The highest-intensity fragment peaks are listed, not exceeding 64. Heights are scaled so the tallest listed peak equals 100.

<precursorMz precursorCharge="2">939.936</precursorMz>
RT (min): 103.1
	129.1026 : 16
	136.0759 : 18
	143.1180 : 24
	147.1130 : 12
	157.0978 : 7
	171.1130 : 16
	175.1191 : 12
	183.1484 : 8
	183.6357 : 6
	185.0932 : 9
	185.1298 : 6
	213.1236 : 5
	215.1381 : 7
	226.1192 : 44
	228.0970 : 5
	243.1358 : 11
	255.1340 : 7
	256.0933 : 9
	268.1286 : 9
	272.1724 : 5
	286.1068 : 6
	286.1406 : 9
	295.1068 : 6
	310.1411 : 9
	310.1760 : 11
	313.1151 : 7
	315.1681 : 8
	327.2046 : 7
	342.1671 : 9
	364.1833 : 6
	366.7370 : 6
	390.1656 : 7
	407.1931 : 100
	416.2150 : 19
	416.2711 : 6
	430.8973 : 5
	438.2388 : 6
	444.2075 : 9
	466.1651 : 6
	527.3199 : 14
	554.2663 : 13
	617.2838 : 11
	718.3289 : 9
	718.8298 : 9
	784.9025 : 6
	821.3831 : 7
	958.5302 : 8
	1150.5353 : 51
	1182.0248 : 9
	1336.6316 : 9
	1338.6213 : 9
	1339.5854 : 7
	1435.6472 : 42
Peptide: GLEGSPSTPTMNSYFYK
Confidence: probable, 90%
Also possible: none in contention
Molecular formula: C84H123N19O28S; Matched intensity: 41%; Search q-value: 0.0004; Protein match: Protein VAC14 homolog (Vac14, Q80WQ2); Measured neutral mass: 1877.857 Da; Order taken from the database: G1-L2, E3-S5, S7-T8, P9-M11, N12-F15
Ion assignments:
  129.1026 y1-H2O
  136.0759 immonium Y
  143.1180 a2
  147.1130 y1
  171.1130 b2
  268.1286 internal PST-H2O
  286.1406 internal PST
  310.1760 y2
  416.2150 a5
  444.2075 b5
  617.2838 y10-H2O 2+
  718.3289 y12 2+
  718.8298 y12 2+ M+1
  821.3831 y6
  1150.5353 y9
  1338.6213 y11
  1435.6472 y12

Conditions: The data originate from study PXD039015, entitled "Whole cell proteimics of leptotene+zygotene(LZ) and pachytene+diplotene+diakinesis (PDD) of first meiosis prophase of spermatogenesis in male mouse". The sample is from Mus musculus. The protease used was trypsin. These are HCD spectra acquired on Q Exactive Plus.